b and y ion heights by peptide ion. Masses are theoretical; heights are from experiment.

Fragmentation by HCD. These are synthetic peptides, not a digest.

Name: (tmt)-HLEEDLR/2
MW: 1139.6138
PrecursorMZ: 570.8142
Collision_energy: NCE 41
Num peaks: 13
175.119 51 y1
288.203 100 y2
367.229 25 b1
403.230 5 y3
427.216 4 b5++
480.313 10 b2
483.758 1 b6++
532.273 4 y4
609.356 9 b3
661.315 3 y5
738.398 7 b4
774.399 5 y6
853.425 29 b5

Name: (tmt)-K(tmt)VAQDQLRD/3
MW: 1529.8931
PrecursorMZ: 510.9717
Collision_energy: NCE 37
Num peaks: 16
134.045 6 y1
290.146 6 y2
294.218 22 b1++
343.752 22 b2++
379.270 28 b3++
403.230 5 y3
443.300 18 b4++
500.813 100 b5++
531.289 60 y4
564.843 47 b6++
587.428 2 b1
621.385 14 b7++
646.315 7 y5
774.374 6 y6
845.411 10 y7
944.480 7 y8

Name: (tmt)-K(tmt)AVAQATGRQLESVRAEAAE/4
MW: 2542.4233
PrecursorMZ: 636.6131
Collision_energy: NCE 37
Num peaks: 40
148.060 76 y1
219.098 47 y2
290.135 4 y3
294.218 50 b1++
329.736 86 b2++
379.270 100 b3++
414.789 56 b4++
447.950 53 b9+++
478.818 83 b5++
490.637 7 b10+++
514.337 60 b6++
528.331 12 b11+++
571.346 37 b12+++
587.428 7 b1
593.371 43 b8++
600.356 47 b13+++
633.379 19 b14+++
646.315 9 y6
658.465 3 b2
671.422 15 b9++
679.855 3 y12++
708.365 5 y13++
709.092 3 b16+++
745.384 6 y7
752.106 4 b17+++
757.534 4 b3
758.889 6 y14++
794.408 17 y15++
828.571 4 b4
832.416 31 y8
856.515 7 b12++
858.437 13 y16++
893.956 38 y17++
943.490 12 y18++
949.565 5 b14++
956.629 4 b5
961.458 21 y9
979.008 17 y19++
1074.543 17 y10
1202.601 12 y11

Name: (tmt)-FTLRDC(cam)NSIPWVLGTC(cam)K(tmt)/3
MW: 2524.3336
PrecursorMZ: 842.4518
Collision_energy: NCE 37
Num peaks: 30
268.657 3 y2++
319.181 2 y3++
374.239 3 b4++
376.276 47 y1
377.239 16 b1
431.753 19 b5++
478.286 22 b2
511.768 4 b6++
536.306 47 y2
568.790 22 b7++
591.370 19 b3
612.306 68 b8++
637.354 30 y3
668.848 31 b9++
694.376 100 y4
695.392 40 y10++
717.374 26 b10++
747.471 5 b4
807.460 80 y5
810.414 11 b11++
859.948 4 b12++
862.498 11 b5
906.528 31 y6
916.490 2 b13++
1092.607 12 y7
1136.572 10 b7
1189.660 22 y8
1223.604 35 b8
1336.688 16 b9
1619.820 3 b11

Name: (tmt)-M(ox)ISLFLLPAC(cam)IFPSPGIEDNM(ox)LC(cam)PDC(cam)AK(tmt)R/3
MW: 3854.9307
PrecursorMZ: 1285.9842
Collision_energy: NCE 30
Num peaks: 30
175.119 6 y1
377.206 8 b1
382.226 27 y4++
488.266 12 y6++
490.290 8 b2
568.281 6 y7++
577.322 6 b3
624.823 2 y8++
690.406 12 b4
755.362 27 y10++
763.445 16 y4
812.876 4 y11++
837.474 22 b5
877.397 2 y12++
950.558 49 b6
975.524 16 y6
1010.976 24 y15++
1063.642 100 b7
1103.019 33 y17++
1135.555 8 y7
1176.553 12 y18++
1231.732 4 b9
1233.095 2 y19++
1248.639 4 y8
1313.110 2 y20++
1391.763 4 b10
1397.155 20 y22++
1453.697 4 y23++
1504.847 4 b11
1651.915 6 b12

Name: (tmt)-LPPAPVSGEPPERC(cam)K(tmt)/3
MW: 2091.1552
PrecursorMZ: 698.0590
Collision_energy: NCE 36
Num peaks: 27
343.254 63 b1
346.707 4 y3++
376.276 3 y1
440.307 4 b2
459.755 1 y5++
508.281 63 y6++
536.306 3 y2
601.313 2 y8++
608.397 13 b4
644.829 9 y9++
692.407 4 y3
694.364 3 y10++
742.890 30 y11++
778.409 12 y12++
804.518 1 b6
826.935 30 y13++
875.461 100 y14++
918.503 2 y5
948.572 1 b8
1015.556 18 y6
1077.614 10 b9
1201.620 3 y8
1288.652 5 y9
1387.720 1 y10
1484.773 8 y11
1555.810 3 y12
1652.863 3 y13

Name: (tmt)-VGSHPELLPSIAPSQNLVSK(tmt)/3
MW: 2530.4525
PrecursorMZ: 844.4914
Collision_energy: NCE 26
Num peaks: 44
305.679 1 b4++
376.276 9 y1
418.727 25 b6++
459.285 2 y6++
463.308 36 y2
473.292 1 b3
475.269 78 b7++
531.811 100 b8++
551.327 64 y8++
562.376 35 y3
580.337 8 b9++
586.845 21 y9++
610.351 23 b4
623.853 23 b10++
643.388 2 y10++
675.460 12 y4
680.395 21 b11++
707.404 2 b5
715.914 94 b12++
735.430 45 y12++
764.440 2 b13++
789.503 17 y5
791.972 5 y13++
807.956 3 b14++
836.446 5 b6
871.986 4 b15++
917.562 5 y6
929.007 10 b16++
949.530 11 b7
961.562 3 y16++
985.549 16 b17++
1004.594 7 y7
1035.083 7 b18++
1062.615 53 b8
1078.599 2 b19++
1101.646 92 y8
1172.684 26 y9
1246.699 2 b10
1285.768 3 y10
1359.783 8 b11
1372.800 4 y11
1430.820 26 b12
1469.853 30 y12
1582.937 2 y13

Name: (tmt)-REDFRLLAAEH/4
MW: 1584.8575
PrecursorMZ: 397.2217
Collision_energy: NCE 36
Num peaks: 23
156.077 100 y1
193.639 5 b1++
258.161 3 b2++
285.119 6 y2
311.842 13 b5+++
315.674 45 b3++
349.536 3 b6+++
356.156 5 y3
387.231 10 b7+++
389.208 3 b4++
410.910 16 b8+++
427.194 9 y4
434.589 13 b9+++
467.259 8 b5++
477.603 11 b10+++
478.769 5 y8++
523.801 5 b6++
540.278 2 y5
580.343 15 b7++
615.861 25 b8++
630.341 9 b3
651.380 8 b9++
777.409 2 b4

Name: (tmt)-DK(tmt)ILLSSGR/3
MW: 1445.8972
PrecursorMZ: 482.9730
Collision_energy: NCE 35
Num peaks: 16
175.119 51 y1
232.140 6 y2
319.172 7 y3
345.197 50 b1
351.731 43 b2++
406.204 22 y4
408.273 62 b3++
464.815 100 b4++
519.289 33 y5
521.357 62 b5++
551.861 59 y8++
564.873 51 b6++
608.389 20 b7++
632.373 29 y6
636.900 46 b8++
745.457 16 y7